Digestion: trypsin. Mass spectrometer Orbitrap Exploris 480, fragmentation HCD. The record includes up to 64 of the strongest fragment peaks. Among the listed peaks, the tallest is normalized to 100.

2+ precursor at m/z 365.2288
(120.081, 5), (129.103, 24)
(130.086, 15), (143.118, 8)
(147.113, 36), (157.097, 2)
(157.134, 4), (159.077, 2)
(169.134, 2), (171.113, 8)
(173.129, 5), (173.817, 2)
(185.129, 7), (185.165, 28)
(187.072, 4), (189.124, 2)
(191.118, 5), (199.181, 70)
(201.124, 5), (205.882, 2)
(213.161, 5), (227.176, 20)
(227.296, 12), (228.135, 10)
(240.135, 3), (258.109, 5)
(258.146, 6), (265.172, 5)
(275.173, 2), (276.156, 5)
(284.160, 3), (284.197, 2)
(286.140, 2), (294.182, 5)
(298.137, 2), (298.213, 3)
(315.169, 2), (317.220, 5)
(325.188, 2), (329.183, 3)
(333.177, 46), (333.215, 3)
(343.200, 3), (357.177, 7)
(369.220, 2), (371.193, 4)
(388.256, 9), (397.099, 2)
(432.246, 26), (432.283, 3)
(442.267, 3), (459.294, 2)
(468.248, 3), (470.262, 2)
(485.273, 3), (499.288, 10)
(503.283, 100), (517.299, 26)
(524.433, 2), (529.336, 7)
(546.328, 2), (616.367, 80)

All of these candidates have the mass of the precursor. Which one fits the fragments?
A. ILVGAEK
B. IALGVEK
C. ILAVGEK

ILAVGEK, option C.

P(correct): 99%
Peak identities: y1 (147.113) | y2 (276.156) | y3 (333.177) | y4 (432.246) | y5 (503.283) | y6 (616.367) | b2 (227.176) | b3 (298.213) | y1-H2O (129.103) | y1-NH3 (130.086) | y2-H2O (258.146) | y3-H2O (315.169) | y5-H2O (485.273) | a2 (199.181) | int(AV-CO) (143.118) | int(VG) (157.097) | int(LA-CO) (157.134) | int(GE-CO) (159.077) | int(AV) (171.113) | int(LA) (185.129) | int(GE) (187.072) | int(AVG) (228.135) | int(LAV) (284.197) | int(VGE) (286.140) | int(AVGE) (357.177)